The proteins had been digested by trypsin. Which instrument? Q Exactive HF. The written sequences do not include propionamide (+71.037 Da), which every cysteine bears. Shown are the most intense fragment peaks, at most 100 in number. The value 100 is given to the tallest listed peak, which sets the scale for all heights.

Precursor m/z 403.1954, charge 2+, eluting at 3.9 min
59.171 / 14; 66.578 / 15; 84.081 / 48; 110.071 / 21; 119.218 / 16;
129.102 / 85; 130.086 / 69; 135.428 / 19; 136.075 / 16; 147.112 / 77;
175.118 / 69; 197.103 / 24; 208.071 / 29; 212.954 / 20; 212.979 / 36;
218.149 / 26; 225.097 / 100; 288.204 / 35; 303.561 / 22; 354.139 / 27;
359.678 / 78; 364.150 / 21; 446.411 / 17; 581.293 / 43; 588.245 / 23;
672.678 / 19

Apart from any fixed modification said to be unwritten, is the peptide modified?
None.

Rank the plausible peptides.
- SHEAYAK, probability 98%

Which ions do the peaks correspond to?
imm K-NH3 = 84.081, imm H = 110.071, y1-H2O = 129.102, y1-NH3 = 130.086, imm Y = 136.075, y1 = 147.112, a2 = 197.103, y2 = 218.149, b2 = 225.097, b3 = 354.139, y6 2+ = 359.678, int(EAY) = 364.150, y5 = 581.293, b5 = 588.245

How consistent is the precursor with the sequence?
Calculation gives m/z 403.1956, hence an error of -0.5 ppm.

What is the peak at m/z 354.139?
The signal at m/z 354.139 corresponds to b3, namely the first 3 residues (SHE), charge 1+.

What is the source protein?
Sarcosine dehydrogenase (SARDH, E1BB28), residues 461 to 467.